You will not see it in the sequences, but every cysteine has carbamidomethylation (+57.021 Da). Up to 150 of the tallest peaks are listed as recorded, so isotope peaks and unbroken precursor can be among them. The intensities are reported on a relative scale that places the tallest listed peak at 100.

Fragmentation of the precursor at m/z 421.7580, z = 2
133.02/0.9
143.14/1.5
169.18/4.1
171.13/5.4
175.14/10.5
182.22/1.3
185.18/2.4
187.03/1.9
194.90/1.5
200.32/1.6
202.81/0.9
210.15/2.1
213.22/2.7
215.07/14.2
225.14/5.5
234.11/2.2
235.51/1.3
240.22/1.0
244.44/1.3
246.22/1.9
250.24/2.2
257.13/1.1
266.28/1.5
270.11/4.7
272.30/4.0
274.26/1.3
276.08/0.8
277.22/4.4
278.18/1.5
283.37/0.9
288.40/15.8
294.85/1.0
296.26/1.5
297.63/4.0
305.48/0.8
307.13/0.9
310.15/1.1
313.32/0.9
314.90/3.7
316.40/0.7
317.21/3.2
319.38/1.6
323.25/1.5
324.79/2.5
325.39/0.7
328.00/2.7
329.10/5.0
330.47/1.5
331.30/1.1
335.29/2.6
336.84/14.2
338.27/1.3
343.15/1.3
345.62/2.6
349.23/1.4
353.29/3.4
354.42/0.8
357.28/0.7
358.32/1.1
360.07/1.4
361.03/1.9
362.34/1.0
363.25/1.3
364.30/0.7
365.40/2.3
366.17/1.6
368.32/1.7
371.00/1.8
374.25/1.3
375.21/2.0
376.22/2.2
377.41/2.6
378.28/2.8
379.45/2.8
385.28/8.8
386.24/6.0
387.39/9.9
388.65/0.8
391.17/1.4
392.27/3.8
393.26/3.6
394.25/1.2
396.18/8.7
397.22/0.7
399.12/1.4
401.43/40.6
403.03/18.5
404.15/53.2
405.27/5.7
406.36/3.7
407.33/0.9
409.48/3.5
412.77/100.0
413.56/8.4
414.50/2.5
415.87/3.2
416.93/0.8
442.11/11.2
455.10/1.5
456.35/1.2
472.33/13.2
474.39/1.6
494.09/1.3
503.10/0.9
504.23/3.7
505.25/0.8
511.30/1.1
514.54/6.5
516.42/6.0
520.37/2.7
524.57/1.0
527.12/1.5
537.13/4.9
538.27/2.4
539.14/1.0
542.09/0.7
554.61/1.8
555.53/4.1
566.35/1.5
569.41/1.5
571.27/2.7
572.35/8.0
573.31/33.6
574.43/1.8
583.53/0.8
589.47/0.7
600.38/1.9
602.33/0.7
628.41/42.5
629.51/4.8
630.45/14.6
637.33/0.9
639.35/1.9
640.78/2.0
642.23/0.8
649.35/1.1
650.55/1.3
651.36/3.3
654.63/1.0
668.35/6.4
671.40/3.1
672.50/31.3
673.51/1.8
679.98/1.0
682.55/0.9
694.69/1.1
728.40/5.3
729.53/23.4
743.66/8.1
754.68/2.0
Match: VDNIILR
Assignment confidence: 0.85
Close rivals: anything else [0.15]
Modifications: none
Chemical formula: C37H67N11O11
Theoretical neutral mass: 841.5022 Da
Precursor mass error: -0.8 ppm
Cleavages seen: 6 of 6
Peak annotations: 175.14 y1+, 215.07 b2+, 288.40 y2+, 329.10 b3+, 401.43 y3+, 412.77 precursor-H2O++, 442.11 b4+, 514.54 y4+, 628.41 y5+, 629.51 y5+ isotope, 651.36 b6-NH3+, 668.35 b6+, 743.66 y6+

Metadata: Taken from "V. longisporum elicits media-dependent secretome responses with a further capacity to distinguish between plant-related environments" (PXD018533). The biological source of the sample is Verticillium longisporum. Conditions of this sample: strain: Vl43; material: culture supernatant (exoproteome); medium: simulated xylem medium; time: 4 days in test medium after 4 days pre-culture. Protease for the digest: trypsin. The spectra come from LTQ Orbitrap Velos, and fragmentation was by CID. Fragment tolerance: 0.5 m/z.